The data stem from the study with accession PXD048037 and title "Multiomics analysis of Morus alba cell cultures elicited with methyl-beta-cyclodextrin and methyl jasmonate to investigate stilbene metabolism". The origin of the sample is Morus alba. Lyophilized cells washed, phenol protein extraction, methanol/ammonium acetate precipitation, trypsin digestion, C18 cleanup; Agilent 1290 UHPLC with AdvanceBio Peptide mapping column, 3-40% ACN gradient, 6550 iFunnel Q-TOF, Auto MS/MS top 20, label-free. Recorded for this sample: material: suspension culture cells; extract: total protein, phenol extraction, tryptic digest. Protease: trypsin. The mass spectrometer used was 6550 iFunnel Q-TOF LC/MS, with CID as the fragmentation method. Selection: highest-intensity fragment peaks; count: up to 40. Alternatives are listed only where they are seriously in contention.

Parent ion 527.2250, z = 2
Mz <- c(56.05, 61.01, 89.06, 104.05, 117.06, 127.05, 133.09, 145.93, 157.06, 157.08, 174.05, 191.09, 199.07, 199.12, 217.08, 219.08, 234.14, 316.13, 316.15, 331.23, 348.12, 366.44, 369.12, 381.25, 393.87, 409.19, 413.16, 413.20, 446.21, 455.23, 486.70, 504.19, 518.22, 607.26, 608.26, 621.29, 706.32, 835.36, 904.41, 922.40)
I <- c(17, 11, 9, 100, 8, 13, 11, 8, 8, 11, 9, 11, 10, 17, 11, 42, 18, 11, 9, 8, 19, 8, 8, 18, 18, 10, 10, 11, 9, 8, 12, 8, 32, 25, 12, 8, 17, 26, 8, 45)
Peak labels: 234.14 (y2 +SK), 706.32 (y6), 835.36 (y7 +E), 922.40 (y8 +S), 219.08 (b2 +MS), 348.12 (b3 +E), 191.09 (a2), 518.22 (p-H2O²⁺), 217.08 (internal SE), 104.05 (imm M)
Best hit: MSEVDEESK (confidence 99%)
Mods: none
Precursor mass error: +2.1 ppm
Explained intensity: 49%
Observed mass: 1052.435 Da